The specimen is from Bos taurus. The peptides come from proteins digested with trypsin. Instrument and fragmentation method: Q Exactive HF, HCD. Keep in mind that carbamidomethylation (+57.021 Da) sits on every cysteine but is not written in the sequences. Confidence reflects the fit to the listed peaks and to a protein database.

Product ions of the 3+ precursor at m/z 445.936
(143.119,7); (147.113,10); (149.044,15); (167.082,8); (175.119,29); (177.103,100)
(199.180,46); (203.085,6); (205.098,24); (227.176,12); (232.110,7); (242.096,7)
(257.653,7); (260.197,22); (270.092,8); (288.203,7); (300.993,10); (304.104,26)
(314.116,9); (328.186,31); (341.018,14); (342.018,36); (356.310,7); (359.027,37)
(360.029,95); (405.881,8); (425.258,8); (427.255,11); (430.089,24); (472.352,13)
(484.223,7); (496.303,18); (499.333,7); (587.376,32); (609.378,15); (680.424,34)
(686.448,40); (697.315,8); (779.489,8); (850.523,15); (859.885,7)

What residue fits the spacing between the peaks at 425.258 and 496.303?
The match is alanine (A): gap 71.045, residue mass 71.037.

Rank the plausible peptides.
LIQMAVALAHIR
Confidence in the match: almost certain

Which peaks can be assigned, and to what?
199.180 is a2; 680.424 is y6; 175.119 is y1; 496.303 is y4; 609.378 is y5; 850.523 is y8; 227.176 is b2; 425.258 is y3; 779.489 is y7; 288.203 is y2